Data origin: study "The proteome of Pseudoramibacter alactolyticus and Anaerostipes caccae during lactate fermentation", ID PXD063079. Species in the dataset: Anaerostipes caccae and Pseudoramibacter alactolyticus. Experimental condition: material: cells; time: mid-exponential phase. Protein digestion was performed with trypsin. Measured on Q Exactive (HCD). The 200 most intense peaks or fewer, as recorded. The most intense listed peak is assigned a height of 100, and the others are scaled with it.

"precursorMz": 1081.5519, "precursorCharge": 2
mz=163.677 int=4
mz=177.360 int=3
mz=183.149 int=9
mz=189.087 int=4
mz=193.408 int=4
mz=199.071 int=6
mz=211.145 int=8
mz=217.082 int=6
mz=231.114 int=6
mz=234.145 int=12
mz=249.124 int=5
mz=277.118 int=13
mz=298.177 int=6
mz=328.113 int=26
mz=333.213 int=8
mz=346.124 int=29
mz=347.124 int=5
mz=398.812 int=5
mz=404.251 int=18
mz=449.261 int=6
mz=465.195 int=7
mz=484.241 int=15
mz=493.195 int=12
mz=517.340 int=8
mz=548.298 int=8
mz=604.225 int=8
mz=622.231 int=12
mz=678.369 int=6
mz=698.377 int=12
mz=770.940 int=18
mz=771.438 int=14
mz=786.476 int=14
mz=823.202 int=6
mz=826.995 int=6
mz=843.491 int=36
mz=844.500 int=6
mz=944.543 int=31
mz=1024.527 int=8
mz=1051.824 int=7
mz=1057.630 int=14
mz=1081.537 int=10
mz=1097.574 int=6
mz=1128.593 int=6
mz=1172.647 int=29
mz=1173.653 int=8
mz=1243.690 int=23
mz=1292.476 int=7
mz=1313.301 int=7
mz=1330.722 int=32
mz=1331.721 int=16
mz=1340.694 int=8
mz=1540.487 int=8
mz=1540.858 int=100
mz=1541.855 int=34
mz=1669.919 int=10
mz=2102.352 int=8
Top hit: DTEFEPLSADLTGPTAIAVSK, secure
Formula: C95H152N22O35
Monoisotopic mass: 2161.0790 Da
Intensity explained: 81%
Backbone bonds with an ion: 15 of 20
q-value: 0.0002
Protein: Large ribosomal subunit protein uL10 (rplJ, B0MHE3)
Position in protein: 65-85
Protein's organism: Anaerostipes caccae
Order taken from the database: D1-T2, P6-L7, P14-A16, S20-K21
What each peak is: 1540.86 -> y16; 843.49 -> y9; 1541.86 -> y16 M+1; 1330.72 -> y14; 944.54 -> y10; 1172.65 -> y12; 346.12 -> b3; 328.11 -> b3-H2O; 1243.69 -> y13; 770.94 -> y16++; 404.25 -> y4; 1331.72 -> y14 M+1; 484.24 -> internal-PLSAD; 1057.63 -> y11; 771.44 -> y16++ M+1; 786.48 -> y8; 277.12 -> internal-EF; 493.20 -> b4; 622.23 -> b5; 234.15 -> y2; 1669.92 -> y17; 183.15 -> internal-PL-CO; 1173.65 -> y12 M+1; 211.15 -> internal-PL; 517.34 -> y5; 333.21 -> y3; 604.23 -> b5-H2O; 465.20 -> a4; 199.07 -> b2-H2O; 844.50 -> y9 M+1; 217.08 -> b2; 298.18 -> internal-PLS; 347.12 -> b3 M+1; 249.12 -> internal-EF-CO; 189.09 -> a2